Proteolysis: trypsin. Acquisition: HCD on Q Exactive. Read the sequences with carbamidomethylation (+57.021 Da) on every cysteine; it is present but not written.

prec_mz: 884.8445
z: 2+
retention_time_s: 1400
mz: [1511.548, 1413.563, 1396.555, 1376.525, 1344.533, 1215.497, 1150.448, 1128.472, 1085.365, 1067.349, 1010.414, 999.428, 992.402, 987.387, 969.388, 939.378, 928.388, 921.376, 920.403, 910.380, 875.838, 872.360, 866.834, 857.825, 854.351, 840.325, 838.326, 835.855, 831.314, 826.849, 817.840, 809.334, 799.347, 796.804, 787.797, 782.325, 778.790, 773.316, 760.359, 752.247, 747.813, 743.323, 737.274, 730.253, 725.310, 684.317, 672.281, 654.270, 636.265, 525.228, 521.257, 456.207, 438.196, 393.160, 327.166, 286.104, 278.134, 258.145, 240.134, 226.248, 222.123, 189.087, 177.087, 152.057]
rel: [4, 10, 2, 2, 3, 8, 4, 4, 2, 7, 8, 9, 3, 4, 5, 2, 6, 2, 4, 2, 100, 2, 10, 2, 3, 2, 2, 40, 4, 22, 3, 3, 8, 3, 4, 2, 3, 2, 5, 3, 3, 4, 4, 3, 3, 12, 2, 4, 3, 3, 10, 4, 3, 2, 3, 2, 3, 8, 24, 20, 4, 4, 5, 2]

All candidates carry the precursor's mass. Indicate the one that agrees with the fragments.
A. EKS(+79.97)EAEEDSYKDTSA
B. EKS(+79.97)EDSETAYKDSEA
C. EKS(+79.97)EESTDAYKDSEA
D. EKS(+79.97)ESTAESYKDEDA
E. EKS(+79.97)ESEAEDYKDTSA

EKS(+79.97)ESEAEDYKDTSA, candidate E. The counts of b and y ions that match are 13 for A, 5 for B, 6 for C, 6 for D and 17 for E.

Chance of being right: 0.98
Explained peaks:
177.087  y2
189.087  int(TS)
240.134  b2-H2O
258.145  b2
278.134  y3
327.166  b3-H3PO4
393.160  y4
456.207  b4-H3PO4
521.257  y5
672.281  b6-H3PO4
684.317  y6
737.274  b12-H2O(2+)
743.323  b7-H3PO4
747.813  b13-H3PO4(2+)
752.247  b6-H2O
782.325  y7-NH3
787.797  b13-H2O(2+)
796.804  b13(2+)
799.347  y7
831.314  b14-H2O(2+)
835.855  precursor-H3PO4(2+)
840.325  b14(2+)
872.360  b8-H3PO4
875.838  precursor-H2O(2+)
910.380  y8-H2O
928.388  y8
987.387  b9-H3PO4
999.428  y9
1067.349  b9-H2O
1085.365  b9
1128.472  y10
1150.448  b10-H3PO4
1215.497  y11
1344.533  y12
1376.525  b11
1413.563  y13-H3PO4
1511.548  y13